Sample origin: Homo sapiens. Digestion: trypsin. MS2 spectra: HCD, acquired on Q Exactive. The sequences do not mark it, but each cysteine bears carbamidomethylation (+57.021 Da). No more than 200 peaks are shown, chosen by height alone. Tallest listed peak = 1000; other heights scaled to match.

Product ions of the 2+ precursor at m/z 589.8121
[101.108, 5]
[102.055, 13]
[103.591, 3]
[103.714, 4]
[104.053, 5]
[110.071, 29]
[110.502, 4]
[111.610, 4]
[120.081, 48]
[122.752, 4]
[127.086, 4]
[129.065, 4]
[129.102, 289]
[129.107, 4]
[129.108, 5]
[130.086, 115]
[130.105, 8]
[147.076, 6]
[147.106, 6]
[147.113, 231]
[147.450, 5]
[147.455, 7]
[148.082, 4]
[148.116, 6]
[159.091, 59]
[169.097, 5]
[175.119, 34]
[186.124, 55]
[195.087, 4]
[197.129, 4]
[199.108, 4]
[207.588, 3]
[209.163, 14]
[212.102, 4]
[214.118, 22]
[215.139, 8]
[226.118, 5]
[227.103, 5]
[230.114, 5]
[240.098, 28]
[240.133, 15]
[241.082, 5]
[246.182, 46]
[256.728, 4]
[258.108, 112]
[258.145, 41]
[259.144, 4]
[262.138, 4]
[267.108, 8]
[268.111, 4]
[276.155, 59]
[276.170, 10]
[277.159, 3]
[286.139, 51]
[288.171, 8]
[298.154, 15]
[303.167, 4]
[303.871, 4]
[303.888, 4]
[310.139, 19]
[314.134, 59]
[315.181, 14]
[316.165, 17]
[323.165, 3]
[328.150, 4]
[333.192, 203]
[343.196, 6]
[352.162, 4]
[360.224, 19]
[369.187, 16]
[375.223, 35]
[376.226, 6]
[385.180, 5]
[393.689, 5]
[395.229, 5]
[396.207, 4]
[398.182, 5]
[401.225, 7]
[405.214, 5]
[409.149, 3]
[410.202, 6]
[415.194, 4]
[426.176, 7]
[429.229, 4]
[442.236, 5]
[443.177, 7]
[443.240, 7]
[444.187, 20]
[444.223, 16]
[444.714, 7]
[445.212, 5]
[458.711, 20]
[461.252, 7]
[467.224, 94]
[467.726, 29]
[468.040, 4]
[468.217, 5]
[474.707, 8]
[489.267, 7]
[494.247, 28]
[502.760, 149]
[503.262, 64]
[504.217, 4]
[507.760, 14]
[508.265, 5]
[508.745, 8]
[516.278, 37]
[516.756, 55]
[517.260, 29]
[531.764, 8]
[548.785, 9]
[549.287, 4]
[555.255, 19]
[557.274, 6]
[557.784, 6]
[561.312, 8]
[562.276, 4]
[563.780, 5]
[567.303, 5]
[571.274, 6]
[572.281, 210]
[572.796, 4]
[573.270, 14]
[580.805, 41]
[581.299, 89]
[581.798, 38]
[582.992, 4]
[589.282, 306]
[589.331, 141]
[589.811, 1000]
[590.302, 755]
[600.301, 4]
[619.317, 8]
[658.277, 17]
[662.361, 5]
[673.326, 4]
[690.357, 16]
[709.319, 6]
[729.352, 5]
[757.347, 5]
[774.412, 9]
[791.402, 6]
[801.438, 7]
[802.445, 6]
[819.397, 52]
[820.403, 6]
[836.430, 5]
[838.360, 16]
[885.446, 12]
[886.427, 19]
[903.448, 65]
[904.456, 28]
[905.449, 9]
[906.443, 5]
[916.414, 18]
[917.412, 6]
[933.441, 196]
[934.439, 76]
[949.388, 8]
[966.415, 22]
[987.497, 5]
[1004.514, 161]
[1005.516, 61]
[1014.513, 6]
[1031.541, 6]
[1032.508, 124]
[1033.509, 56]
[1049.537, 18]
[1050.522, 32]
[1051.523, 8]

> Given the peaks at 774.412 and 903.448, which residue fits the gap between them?
Difference 129.036, in line with glutamate (E) (residue mass 129.043).

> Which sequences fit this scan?
FKEREENVK (prob. 99%)

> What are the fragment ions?
K immonium	101.108
E immonium	102.055
F immonium	120.081
y1-H2O	129.102
y1-NH3	130.086
y1	147.113
y2	246.182
b2-NH3	259.144
b2	276.170
y3-NH3	343.196
y3	360.224
b3	405.214
b6++	410.202
int ERE	415.194
b7-NH3++	458.711
b7++	467.224
b7++ 13C	467.726
y4	489.267
y8++	516.278
b8++	516.756
b8++ 13C	517.260
b4	561.312
p-H2O++	580.805
p-NH3++	581.299
p-NH3++ 13C	581.798
p++	589.811
y5-H2O	600.301
a5	662.361
b5-NH3	673.326
b5	690.357
y6	774.412
a6	791.402
b6	819.397
b6 13C	820.403
y7-H2O	885.446
y7-NH3	886.427
y7	903.448
y7 13C	904.456
a7	905.449
b7-NH3	916.414
b7-NH3 13C	917.412
b7	933.441
b7 13C	934.439
a8	1004.514
a8 13C	1005.516
y8	1031.541
b8	1032.508
b8 13C	1033.509